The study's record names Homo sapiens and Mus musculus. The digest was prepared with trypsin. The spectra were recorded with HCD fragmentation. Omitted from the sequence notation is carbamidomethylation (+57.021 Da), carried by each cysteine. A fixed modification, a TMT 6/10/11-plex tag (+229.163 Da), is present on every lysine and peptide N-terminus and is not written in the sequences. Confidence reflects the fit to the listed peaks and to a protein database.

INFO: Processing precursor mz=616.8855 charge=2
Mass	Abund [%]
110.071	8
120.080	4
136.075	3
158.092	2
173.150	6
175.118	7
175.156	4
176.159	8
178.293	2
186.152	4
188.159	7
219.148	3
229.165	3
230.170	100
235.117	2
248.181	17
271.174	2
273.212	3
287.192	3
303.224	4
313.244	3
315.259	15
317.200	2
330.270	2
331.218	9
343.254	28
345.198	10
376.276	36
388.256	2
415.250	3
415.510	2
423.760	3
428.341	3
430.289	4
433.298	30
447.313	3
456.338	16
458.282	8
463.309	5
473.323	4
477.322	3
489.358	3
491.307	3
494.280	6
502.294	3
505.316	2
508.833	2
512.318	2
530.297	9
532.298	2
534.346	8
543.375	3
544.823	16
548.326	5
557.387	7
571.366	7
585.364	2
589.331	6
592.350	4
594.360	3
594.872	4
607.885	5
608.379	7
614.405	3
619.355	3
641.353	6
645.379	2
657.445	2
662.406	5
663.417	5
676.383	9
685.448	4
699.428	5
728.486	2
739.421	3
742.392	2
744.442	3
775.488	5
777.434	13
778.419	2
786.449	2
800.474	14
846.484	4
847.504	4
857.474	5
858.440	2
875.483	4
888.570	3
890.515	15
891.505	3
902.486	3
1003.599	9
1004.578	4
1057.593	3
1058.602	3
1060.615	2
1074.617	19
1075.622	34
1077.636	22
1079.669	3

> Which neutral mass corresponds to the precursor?
By the relation M = (m/z − 1.00728) × 2, M is 1231.756 Da.

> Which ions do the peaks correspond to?
376.28: y1, 433.30: y2, 548.33: y3, 619.36: y4, 676.38: y5, 777.43: y6, 890.52: y7, 343.25: b1, 456.34: b2, 557.39: b3, 614.41: b4, 685.45: b5, 800.47: b6, 315.26: a1, 428.34: a2, 607.89: prec-H2O^2, 608.38: prec-NH3^2, 230.17: intact tag

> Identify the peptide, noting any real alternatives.
- LLTGADGK [very likely, 85%]
- ILTGADGK [long shot, 15%]

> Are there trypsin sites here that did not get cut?
Zero.